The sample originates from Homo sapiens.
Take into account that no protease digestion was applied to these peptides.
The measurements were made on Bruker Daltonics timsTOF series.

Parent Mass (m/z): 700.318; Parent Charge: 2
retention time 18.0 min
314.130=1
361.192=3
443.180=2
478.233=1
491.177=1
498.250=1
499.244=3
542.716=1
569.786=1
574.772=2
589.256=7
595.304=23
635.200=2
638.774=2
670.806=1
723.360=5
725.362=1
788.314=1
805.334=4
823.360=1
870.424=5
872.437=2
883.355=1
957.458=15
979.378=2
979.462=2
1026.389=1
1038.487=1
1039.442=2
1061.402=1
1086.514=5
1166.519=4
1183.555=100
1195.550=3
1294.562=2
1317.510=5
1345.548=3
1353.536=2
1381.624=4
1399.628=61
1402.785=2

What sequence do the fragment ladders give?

The neutral mass is 1398.621 Da for the 2+ precursor at m/z 700.318.

y series, reading in from the C-terminus, initial value water plus a proton (19.018):
y2 361.192: +342.174 = possibly R + W (order not shown)
y3 498.250: +137.058 = H
y4 595.304: +97.054 = P
y5 723.360: +128.056 = Q
y6 870.424: +147.064 = F
y7 957.458: +87.034 = S
y8 1086.514: +129.056 = E
y9 1183.555: +97.041 = P
Step from the last y ion to MH+: 216.07 = possibly C + L/I, or D + T, or E + S (order not shown)

Here is the b series, read from the N-terminus and starting from a proton (1.007):
b ion 314.130: +313.123 = residues not identified by this step
b ion 443.180: +129.050 = E
b ion 805.334: +362.154 = residues not identified by this step
b ion 1039.442: +234.108 = possibly A + Y, or F + S, or H + P (order not shown)
b ion 1195.550: +156.108 = R
Gap from the last b ion to MH+ - H2O: 186.07 = W

Sequence with mass gaps: {216.07}PESFQPHRW.

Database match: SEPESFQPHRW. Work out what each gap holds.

216.07 = SE (calculated 216.075)
Its calculated mass is 1398.632 Da, and the precursor gives 1398.621.

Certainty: 99%
Identified fragments: b3 at 314.130, y2 at 361.192, b4 at 443.180, y3 at 498.250, b10-18^2 at 589.256, y4 at 595.304, y5 at 723.360, b7-17 at 788.314, b7 at 805.334, y6 at 870.424, y7 at 957.458, b9 at 1039.442, y8 at 1086.514, y9-17 at 1166.519, y9 at 1183.555, b10 at 1195.550, y10-18 at 1294.562, p at 1399.628